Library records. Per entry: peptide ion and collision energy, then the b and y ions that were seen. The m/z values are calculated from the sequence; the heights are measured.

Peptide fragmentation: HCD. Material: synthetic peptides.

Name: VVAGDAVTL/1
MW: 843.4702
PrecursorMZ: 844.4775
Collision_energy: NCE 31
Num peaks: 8
199.144 350 b2
233.150 110 y2
270.181 240 b3
327.203 50 b4
442.230 330 b5
513.267 999 b6
612.335 160 b7
713.383 50 b8

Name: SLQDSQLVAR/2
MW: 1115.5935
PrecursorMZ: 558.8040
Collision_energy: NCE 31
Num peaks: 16
175.119 140 y1
201.123 360 b2
246.156 370 y2
329.182 80 b3
345.224 300 y3
444.209 60 b4
458.309 260 y4
458.746 90 y8 2+
515.288 20 y9 2+
531.241 20 b5
586.367 160 y5
659.299 10 b6
673.399 529 y6
772.384 20 b7
788.426 999 y7
916.485 919 y8

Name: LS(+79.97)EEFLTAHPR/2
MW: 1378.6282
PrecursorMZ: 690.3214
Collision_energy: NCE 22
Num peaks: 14
175.119 70 y1
272.172 919 y2
409.231 609 y3
421.238 80 y7 2+
480.268 400 y4
485.759 110 y8 2+
539.175 100 b4
550.280 250 y9 2+
581.315 999 y5
633.779 160 y10 2+
694.399 749 y6
841.468 509 y7
970.510 200 y8
1108.471 110 b9

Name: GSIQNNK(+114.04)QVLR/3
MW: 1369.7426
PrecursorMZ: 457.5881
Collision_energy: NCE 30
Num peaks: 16
145.061 130 b2
175.119 380 y1
258.145 60 b3
288.203 549 y2
379.238 130 y5 2+
386.203 50 b4
387.271 689 y3
428.717 10 b7 2+
436.259 140 y6 2+
493.281 150 y7 2+
515.330 999 y4
557.310 130 y8 2+
613.852 90 y9 2+
757.468 110 y5
871.511 90 y6
985.554 160 y7

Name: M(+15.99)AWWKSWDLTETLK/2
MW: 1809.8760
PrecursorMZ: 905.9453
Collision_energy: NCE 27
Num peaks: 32
147.113 166 y1
219.080 239 b2
260.197 166 y2
361.245 260 y3
405.159 989 b3
490.287 135 y4
554.239 21 b8 2+
591.238 281 b4
591.335 146 y5
610.830 21 y10 2+
661.305 31 b10 2+
703.869 166 y11 2+
704.419 270 y6
719.333 62 b5
725.827 62 b11 2+
776.350 114 b12 2+
796.909 562 y12 2+
806.365 104 b6
819.446 156 y7
832.428 94 y13 2+
832.893 31 b13 2+
992.445 21 b7
1005.525 239 y8
1092.557 999 y9
1107.472 146 b8
1220.652 708 y10
1321.603 31 b10
1406.731 614 y11
1450.646 83 b11
1551.694 31 b12
1592.811 114 y12
1664.778 21 b13

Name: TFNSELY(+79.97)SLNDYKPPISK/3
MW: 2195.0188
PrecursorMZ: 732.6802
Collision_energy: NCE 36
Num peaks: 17
147.113 70 y1
234.145 160 y2
249.123 170 b2
347.229 10 y3
363.166 20 b3
444.282 100 y4
531.285 20 y9 2+
541.334 999 y5
631.343 20 y11 2+
669.429 100 y6
752.858 30 y12 2+
809.400 10 y13 2+
832.493 90 y7
947.520 60 y8
1061.563 90 y9
1174.647 30 y10
1261.679 50 y11

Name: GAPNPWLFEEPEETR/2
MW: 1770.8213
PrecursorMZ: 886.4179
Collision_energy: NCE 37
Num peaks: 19
129.066 20 b2
175.119 150 y1
226.119 50 b3
276.167 320 y2
340.162 30 b4
405.209 130 y3
437.214 20 b5
534.252 20 y4
623.294 20 b6
631.305 769 y5
716.841 30 y11 2+
736.378 10 b7
760.347 320 y6
889.390 340 y7
1036.458 999 y8
1149.542 709 y9
1335.622 200 y10
1432.674 440 y11
1546.717 50 y12

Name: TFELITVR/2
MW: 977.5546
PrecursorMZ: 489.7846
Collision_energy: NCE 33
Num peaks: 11
175.119 150 y1
249.123 280 b2
274.187 30 y2
375.235 180 y3
378.166 110 b3
439.261 20 y7 2+
488.319 300 y4
491.250 20 b4
601.403 450 y5
730.446 999 y6
877.514 80 y7

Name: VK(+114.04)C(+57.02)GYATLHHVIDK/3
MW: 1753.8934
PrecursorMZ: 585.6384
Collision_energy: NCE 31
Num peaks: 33
147.113 290 y1
262.140 350 y2
306.179 30 y5 2+
342.214 140 b2
374.709 130 y6 2+
375.224 210 y3
431.251 50 y7 2+
474.292 150 y4
481.775 50 y8 2+
502.244 90 b3
504.253 20 b8 2+
517.293 90 y9 2+
559.266 40 b4
572.782 40 b9 2+
598.825 60 y10 2+
611.351 330 y5
627.336 270 y11 2+
641.311 160 b10 2+
690.846 120 b11 2+
707.351 999 y12 2+
747.388 100 b12 2+
748.410 300 y6
793.366 60 b6
804.901 130 b13 2+
828.420 310 y13 2+
861.494 80 y7
894.414 70 b7
962.542 110 y8
1007.498 60 b8
1033.579 100 y9
1144.557 30 b9
1253.664 30 y11
1413.694 30 y12

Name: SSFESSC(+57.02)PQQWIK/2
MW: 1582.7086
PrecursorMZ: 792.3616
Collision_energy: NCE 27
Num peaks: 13
147.113 310 y1
260.197 200 y2
322.140 190 b3
446.276 200 y3
451.182 230 b4
574.335 100 y4
705.330 140 y11 2+
799.446 999 y6
959.477 340 y7
1046.509 450 y8
1133.541 869 y9
1262.583 240 y10
1409.652 150 y11

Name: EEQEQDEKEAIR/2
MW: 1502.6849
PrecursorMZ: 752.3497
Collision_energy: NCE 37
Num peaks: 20
175.119 719 y1
259.092 200 b2
288.203 220 y2
359.240 729 y3
373.214 20 y6 2+
387.151 180 b3
430.727 50 y7 2+
488.283 669 y4
494.757 60 y8 2+
516.194 50 b4
559.278 80 y9 2+
616.378 679 y5
623.307 80 y10 2+
687.828 60 y11 2+
745.420 819 y6
860.447 999 y7
988.506 689 y8
1117.548 609 y9
1145.459 10 b9
1245.607 150 y10

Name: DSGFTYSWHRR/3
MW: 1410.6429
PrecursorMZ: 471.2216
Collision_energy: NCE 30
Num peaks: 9
175.119 80 y1
203.066 90 b2
260.088 20 b3
371.199 40 y5 2+
452.730 170 y6 2+
503.254 519 y7 2+
576.789 260 y8 2+
605.299 999 y9 2+
648.815 100 y10 2+